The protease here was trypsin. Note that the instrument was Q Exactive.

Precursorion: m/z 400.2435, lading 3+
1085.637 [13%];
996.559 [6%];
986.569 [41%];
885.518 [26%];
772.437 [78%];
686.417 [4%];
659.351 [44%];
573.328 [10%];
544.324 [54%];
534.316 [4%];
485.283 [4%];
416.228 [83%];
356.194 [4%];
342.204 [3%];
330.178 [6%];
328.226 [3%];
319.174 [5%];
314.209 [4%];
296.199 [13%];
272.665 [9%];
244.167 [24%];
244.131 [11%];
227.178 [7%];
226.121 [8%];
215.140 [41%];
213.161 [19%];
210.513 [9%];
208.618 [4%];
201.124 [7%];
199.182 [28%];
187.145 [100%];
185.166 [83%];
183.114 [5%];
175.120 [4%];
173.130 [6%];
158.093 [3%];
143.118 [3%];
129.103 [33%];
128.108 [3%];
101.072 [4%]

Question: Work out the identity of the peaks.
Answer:
175.120 y1 +R
319.174 y3 +SG
416.228 y4 +P
208.618 y4²⁺
544.324 y5 +K
272.665 y5²⁺
659.351 y6 +D
330.178 y6²⁺
772.437 y7 +L
885.518 y8 +L
986.569 y9 +T
1085.637 y10 +V
213.161 b2 +IV
314.209 b3 +T
158.093 y1-NH3
534.316 y10-H2O²⁺
296.199 b3-H2O
185.166 a2
173.130 internal VT-CO
183.114 internal VT-H2O
187.145 internal TL-CO
199.182 internal LL-CO
201.124 internal VT
215.140 internal TL
227.178 internal LL
244.131 internal DK
328.226 internal TLL
342.204 internal LLD

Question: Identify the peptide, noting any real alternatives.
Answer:
  IVTLLDKPSGR (almost certain, 99%)

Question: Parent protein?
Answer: Hypoxanthine-guanine phosphoribosyltransferase (hprT, P37472), residues 125 to 135.

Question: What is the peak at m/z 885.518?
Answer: The peak at m/z 885.518 is the ion y8, which here means the last 8 residues (LLDKPSGR), charge 1+.

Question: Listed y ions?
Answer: y1, y3, y4, y5, y6, y7, y8, y9 and y10.